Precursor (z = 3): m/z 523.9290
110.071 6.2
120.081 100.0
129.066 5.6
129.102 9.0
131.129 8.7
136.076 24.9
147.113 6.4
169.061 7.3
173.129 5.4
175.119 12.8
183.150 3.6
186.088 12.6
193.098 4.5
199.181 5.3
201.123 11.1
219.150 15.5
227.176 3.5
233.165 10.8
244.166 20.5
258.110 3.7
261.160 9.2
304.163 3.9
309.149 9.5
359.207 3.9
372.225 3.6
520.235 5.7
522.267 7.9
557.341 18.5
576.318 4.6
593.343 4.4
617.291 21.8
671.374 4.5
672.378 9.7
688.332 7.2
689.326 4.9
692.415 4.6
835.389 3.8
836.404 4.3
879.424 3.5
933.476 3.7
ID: AGEMLYGYQPLATR - probable
Elemental formula: C70H108N18O21S
Theoretical neutral mass: 1568.7657 Da
Mass error: -0.3 ppm
Intensity explained: 16%
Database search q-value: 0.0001
Precursor neutral mass: 1568.765 Da
Order taken from the database: A1-G2, M4-Q9, P10-T13
Fragment annotation:
y1 175.119
y5 557.341
b2 129.066
b3 258.110
immonium Y 136.076

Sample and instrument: Taxon: Arabidopsis thaliana. Protease for the digest: trypsin. The measurements used Orbitrap Exploris 240 as the mass spectrometer and HCD for fragmentation.